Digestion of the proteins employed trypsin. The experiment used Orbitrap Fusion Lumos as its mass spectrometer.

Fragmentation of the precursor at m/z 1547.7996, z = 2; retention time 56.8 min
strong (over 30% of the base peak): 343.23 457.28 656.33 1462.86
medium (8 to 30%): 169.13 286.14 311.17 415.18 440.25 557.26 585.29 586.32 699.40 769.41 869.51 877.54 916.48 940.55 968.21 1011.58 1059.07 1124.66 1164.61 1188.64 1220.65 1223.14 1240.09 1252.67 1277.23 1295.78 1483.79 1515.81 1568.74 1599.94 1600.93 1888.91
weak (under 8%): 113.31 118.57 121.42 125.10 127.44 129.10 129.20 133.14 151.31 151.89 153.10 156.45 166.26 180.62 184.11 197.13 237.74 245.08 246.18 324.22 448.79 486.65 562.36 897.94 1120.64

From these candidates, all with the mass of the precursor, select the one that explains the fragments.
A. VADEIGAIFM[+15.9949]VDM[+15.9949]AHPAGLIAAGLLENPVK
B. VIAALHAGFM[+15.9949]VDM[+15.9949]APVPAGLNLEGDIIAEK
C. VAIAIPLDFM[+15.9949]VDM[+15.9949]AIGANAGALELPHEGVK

Pick A, VADEIGAIFM[+15.9949]VDM[+15.9949]AHPAGLIAAGLLENPVK. Matched ions (b and y): 17 for A, 0 for B and 3 for C.

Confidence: confident
Peak identities: 246.18 is y2, 343.23 is y3, 457.28 is y4, 586.32 is y5, 699.40 is y6, 869.51 is y8, 940.55 is y9, 1011.58 is y10, 1124.66 is y11, 1462.86 is y15, 1599.94 is y16, 286.14 is b3, 415.18 is b4, 585.29 is b6, 656.33 is b7, 769.41 is b8, 916.48 is b9, 129.10 is y1-H2O, 440.25 is y4-NH3, 153.10 is b2-H2O, 1568.74 is b15-CH4SO, 1515.81 is prec-CH4SO(2+), 169.13 is internal-PV-CO, 197.13 is internal-PV, 245.08 is internal-DE, 311.17 is internal-NPV